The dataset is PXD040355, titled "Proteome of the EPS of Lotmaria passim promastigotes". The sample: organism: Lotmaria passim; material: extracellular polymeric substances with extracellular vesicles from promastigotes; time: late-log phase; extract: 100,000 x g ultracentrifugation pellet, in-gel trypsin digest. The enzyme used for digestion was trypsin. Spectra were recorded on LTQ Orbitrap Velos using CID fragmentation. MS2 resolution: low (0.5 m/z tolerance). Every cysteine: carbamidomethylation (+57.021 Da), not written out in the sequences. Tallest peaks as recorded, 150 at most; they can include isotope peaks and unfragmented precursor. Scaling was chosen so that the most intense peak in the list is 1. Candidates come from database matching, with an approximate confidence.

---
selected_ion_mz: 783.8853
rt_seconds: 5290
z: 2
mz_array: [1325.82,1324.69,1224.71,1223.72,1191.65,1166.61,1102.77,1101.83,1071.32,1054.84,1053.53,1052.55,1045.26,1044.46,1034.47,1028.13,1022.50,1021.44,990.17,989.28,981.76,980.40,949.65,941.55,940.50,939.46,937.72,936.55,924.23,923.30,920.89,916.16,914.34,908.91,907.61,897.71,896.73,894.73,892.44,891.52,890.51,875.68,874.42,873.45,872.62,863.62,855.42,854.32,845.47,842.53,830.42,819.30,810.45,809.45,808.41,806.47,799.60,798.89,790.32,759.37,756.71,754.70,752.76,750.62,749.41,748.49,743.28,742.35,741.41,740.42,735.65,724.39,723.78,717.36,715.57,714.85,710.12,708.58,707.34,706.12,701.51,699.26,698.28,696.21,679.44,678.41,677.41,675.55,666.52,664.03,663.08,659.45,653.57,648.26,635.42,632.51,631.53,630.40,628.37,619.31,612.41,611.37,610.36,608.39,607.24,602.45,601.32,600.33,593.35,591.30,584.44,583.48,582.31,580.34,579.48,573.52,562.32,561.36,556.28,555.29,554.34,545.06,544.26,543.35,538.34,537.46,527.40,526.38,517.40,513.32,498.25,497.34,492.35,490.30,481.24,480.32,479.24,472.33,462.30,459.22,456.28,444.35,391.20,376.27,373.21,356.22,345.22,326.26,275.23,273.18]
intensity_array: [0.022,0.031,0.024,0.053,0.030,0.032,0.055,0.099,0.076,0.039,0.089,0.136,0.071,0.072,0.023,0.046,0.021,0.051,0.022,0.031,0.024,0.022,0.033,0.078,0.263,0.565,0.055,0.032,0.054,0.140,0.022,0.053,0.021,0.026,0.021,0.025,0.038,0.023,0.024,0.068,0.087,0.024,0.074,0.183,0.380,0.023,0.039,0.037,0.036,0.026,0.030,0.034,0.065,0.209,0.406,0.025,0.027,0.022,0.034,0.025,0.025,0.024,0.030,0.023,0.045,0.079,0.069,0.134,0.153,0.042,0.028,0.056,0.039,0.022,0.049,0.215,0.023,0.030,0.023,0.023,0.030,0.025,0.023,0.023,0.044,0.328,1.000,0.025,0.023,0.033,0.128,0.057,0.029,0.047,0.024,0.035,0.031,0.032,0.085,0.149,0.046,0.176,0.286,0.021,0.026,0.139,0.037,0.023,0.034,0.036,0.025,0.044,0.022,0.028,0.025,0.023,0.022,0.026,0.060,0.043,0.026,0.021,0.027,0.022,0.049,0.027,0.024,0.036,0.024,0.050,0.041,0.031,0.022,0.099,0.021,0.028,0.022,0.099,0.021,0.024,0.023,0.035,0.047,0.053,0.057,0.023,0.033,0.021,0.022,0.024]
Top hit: EITGNLMMPGFTAGK
P(correct): 0.99
Modified residues: none; Elemental formula: C68H111N17O21S2; Calculated monoisotopic mass: 1565.7582 Da; Share of listed intensity explained: 43%; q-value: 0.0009
Explained peaks:
ion	m/z
y3	275.23
y4	376.27
y6	580.34
y7	677.41
y8	808.41
y9	939.46
y10	1052.55
y11	1166.61
y13	1324.69
y13²⁺	663.08
b6	628.37
b7	759.37
b8	890.51
b10	1044.46
b11	1191.65
b3-H2O	326.26
b5-H2O	497.34
b5-NH3	498.25
b6-H2O	610.36
b7-H2O	741.41
a4	373.21
a6	600.33
y7 iso1	678.41
y8 iso1	809.45
y9 iso1	940.50
y10 iso1	1053.53
y13 iso1	1325.82